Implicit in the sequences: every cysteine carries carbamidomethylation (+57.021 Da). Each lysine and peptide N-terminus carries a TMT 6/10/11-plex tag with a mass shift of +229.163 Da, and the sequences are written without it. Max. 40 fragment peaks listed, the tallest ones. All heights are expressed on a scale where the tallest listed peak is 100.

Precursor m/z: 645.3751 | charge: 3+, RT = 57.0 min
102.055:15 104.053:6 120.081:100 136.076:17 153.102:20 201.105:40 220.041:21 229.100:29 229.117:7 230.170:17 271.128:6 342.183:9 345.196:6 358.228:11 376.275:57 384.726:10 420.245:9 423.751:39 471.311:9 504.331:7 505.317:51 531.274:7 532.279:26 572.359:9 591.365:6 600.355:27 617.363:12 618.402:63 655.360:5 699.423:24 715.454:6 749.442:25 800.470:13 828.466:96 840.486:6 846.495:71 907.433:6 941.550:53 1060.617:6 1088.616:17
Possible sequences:
- QIEVELFPMLEK 99%
Molecular formula: C84[13C]8H150N16[15N]2O24S; Monoisotopic mass: 1933.1000 Da; Intensity explained: 82%; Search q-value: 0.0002; Neutral mass: 1933.103 Da; Order not fixed by the main ion series: none
Peak assignments:
120.08,imm. F
828.47,b5
846.50,y5
618.40,y3
376.28,y1
941.55,b6
505.32,y2
201.11,int. PM-CO
423.75,y5^2+
229.10,int. PM
600.36,b3
749.44,y4
699.42,b4
230.17,cleaved tag
1088.62,b7
102.06,imm. E
800.47,a5
358.23,b1
572.36,a3
471.31,b2
342.18,int. PML
229.12,int. EV
1060.62,a7
104.05,imm. M

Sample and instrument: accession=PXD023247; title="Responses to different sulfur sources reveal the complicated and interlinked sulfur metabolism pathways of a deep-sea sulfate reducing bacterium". Sampled organism(s): Oceanidesulfovibrio marinus. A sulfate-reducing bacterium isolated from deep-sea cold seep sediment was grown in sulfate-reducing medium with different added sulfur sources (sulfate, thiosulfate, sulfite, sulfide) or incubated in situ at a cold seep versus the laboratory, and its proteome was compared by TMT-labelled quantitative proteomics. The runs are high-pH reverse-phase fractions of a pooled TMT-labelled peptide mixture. Conditions of this sample: run type: fraction series; strain: CS1; material: cells. Peptides were produced with trypsin as the protease. Instrument = Q Exactive Plus; fragmentation = HCD.